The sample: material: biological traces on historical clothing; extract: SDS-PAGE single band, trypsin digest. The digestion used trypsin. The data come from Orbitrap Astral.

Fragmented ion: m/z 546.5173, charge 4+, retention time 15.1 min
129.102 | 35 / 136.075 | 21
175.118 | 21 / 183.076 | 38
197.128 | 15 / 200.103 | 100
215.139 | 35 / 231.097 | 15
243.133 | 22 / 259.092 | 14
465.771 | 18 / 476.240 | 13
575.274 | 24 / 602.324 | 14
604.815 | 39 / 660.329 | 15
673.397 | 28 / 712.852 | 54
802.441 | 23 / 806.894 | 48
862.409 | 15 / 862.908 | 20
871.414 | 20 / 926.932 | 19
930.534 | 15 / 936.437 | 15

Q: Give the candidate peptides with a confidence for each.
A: AQIEESTSEYDKEKLQER
Match confidence: confident, 99%
Other possibilities: none

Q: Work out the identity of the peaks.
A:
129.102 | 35 unknown / 136.075 | 21 Y immonium
175.118 | 21 y1 / 183.076 | 38 b2-NH3
197.128 | 15 unknown / 200.103 | 100 b2
215.139 | 35 int(IE-CO) / 231.097 | 15 int(EE-CO)
243.133 | 22 int(IE) / 259.092 | 14 int(EE)
465.771 | 18 y7^2+ / 476.240 | 13 unknown
575.274 | 24 unknown / 602.324 | 14 unknown
604.815 | 39 y9^2+ / 660.329 | 15 y10-H2O^2+
673.397 | 28 y5 / 712.852 | 54 y11^2+
802.441 | 23 y6 / 806.894 | 48 y13^2+
862.409 | 15 y14-H2O^2+ / 862.908 | 20 y14-NH3^2+
871.414 | 20 y14^2+ / 926.932 | 19 y15-H2O^2+
930.534 | 15 y7 / 936.437 | 15 unknown

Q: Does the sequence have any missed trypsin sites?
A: 2 missed, following K12 and K14.

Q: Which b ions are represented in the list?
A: b2.

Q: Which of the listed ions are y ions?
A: y1, y5, y6, y7, y9, y11, y13 and y14.